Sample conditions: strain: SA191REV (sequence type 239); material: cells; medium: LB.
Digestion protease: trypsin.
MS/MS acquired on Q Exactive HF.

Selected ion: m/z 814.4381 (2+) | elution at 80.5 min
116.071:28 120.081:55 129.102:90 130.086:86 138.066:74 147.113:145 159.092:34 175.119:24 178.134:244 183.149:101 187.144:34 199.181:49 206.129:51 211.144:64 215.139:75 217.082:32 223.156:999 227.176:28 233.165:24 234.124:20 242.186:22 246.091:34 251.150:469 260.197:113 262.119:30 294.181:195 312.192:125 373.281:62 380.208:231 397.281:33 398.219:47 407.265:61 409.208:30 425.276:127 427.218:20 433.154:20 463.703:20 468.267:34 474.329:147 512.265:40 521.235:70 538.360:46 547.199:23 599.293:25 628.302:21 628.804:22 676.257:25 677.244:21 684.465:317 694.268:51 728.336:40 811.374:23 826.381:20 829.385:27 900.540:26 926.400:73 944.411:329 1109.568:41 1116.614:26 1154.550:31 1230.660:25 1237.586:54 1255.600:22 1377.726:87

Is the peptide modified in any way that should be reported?
None to report.

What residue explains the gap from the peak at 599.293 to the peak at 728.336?
A gap of 129.043 fits glutamate (E), residue mass 129.043.

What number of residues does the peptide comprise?
Residues: 14.

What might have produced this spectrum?
HIFNSETDPITLIK
Probability correct: 0.99

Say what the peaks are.
  120.081 immonium F
  129.102 y1-H2O
  130.086 y1-NH3
  147.113 y1
  183.149 int. PI-CO
  187.144 int. IT-CO
  199.181 int. LI-CO
  211.144 int. PI
  215.139 int. IT
  217.082 int. SE
  223.156 a2
  227.176 int. LI
  234.124 int. FN-CO
  242.186 y2-H2O
  251.150 b2
  260.197 y2
  262.119 int. FN
  294.181 int. PIT-H2O
  312.192 int. PIT
  373.281 y3
  380.208 b3-H2O
  398.219 b3
  425.276 int. PITL
  427.218 int. TDPI
  433.154 int. SETD
  463.703 b8-H2O 2+
  474.329 y4
  512.265 b4
  521.235 b9 2+
  538.360 int. PITLI
  599.293 b5
  628.302 b11 2+
  628.804 b11 2+ isotope
  684.465 y6
  728.336 b6
  811.374 b7-H2O
  829.385 b7
  900.540 y8
  926.400 b8-H2O
  944.411 b8
  1116.614 y10
  1154.550 b10
  1230.660 y11
  1237.586 b11-H2O
  1255.600 b11
  1377.726 y12

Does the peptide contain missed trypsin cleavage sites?
The peptide contains none.

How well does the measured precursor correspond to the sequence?
Theoretical m/z = 814.4381, thus error = 0.0 ppm.